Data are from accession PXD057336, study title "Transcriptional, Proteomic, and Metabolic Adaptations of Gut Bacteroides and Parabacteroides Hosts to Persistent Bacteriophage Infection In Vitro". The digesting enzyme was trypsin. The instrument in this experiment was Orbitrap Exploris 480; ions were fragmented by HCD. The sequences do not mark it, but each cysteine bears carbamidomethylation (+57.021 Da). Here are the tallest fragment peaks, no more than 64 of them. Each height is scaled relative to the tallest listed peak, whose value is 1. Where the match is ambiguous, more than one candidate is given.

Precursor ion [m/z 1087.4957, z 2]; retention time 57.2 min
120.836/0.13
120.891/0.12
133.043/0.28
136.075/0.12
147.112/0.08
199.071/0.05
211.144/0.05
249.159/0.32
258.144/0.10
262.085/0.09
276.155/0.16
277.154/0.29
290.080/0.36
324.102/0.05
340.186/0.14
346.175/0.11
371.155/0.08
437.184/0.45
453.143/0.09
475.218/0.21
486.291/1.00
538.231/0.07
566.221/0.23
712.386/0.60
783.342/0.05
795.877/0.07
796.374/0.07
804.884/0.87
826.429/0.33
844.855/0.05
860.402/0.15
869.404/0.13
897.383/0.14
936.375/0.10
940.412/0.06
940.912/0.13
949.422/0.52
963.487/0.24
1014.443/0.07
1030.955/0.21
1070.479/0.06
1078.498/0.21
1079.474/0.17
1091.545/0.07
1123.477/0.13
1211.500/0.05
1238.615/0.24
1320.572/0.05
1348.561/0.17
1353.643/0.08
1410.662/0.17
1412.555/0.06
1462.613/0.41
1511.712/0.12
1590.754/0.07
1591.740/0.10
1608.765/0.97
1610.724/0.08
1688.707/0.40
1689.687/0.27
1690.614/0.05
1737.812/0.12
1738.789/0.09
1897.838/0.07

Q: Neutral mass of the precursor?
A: Result 2172.977 Da; calc: (m/z − 1.00728) × 2.

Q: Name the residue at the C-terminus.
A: That is lysine (K).

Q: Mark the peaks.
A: 147.112 (y1+ +K), 276.155 (y2+ +E), 486.291 (y4+ +PL), 712.386 (y6+ +PE), 826.429 (y7+ +N), 963.487 (y8+ +H), 1091.545 (y9+ +Q), 1238.615 (y10+ +F), 1353.643 (y11+ +D), 1410.662 (y12+ +G), 1511.712 (y13+ +T), 1608.765 (y14+ +P), 804.884 (y14++), 1737.812 (y15+ +E), 869.404 (y15++), 1897.838 (y16+ +C), 949.422 (y16++), 1030.955 (y17++ +Y), 277.154 (b2+ +LY), 437.184 (b3+ +C), 566.221 (b4+ +E), 936.375 (b8+), 1211.500 (b10+ +FQ), 1348.561 (b11+ +H), 1462.613 (b12+ +N), 1688.707 (b14+ +PE), 844.855 (b14++), 1014.443 (b17++ +PLE), 258.144 (y2-H2O+), 1590.754 (y14-H2O+), 1591.740 (y14-NH3+), 795.877 (y14-H2O++), 796.374 (y14-NH3++), 860.402 (y15-H2O++), 940.412 (y16-H2O++), 940.912 (b16-H2O++), 249.159 (a2+), 538.231 (a4+), 1320.572 (a11+), 1078.498 (prec-H2O++), 211.144 (internal-PL), 262.085 (internal-CE-CO), 290.080 (internal-CE), 324.102 (internal-YC), 340.186 (internal-EPL), 371.155 (internal-PTGD), 453.143 (internal-YCE), 133.043 (immonium C(cam)), 136.075 (immonium Y)

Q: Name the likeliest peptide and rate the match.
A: LYCEPTGDFQHNPEPLEK
Certainty: confident
Other possibilities: none